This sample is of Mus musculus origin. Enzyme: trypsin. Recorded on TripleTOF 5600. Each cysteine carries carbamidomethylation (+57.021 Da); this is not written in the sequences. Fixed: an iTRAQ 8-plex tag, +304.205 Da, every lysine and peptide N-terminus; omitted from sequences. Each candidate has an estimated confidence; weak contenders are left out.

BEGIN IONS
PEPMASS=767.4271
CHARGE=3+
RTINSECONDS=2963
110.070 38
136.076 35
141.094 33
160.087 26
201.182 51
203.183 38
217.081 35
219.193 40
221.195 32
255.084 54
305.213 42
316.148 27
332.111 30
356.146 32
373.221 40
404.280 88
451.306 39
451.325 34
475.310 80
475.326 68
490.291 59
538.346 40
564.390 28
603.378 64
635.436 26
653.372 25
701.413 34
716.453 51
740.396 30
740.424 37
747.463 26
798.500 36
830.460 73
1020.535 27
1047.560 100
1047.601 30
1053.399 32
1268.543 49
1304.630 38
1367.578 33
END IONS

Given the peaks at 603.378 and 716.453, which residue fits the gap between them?
Measured gap 113.075 versus residue mass 113.084: a match to leucine or isoleucine (L/I).

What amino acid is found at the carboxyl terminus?
K (lysine).

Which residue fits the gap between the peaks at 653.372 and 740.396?
The match is serine (S): gap 87.024, residue mass 87.032.

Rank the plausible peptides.
ANLISEDIESAISDSK 0.90

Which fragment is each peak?
  305.213 cleaved tag
  316.148 internal ISD
  451.325 y1
  490.291 b2
  538.346 y2
  603.378 b3
  653.372 y3
  716.453 b4
  740.396 y4
  1047.560 b7

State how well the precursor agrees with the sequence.
The calculated value is m/z 767.4196, and the resulting error is +9.8 ppm.

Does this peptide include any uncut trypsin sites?
No.

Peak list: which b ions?
b2, b3, b4 and b7.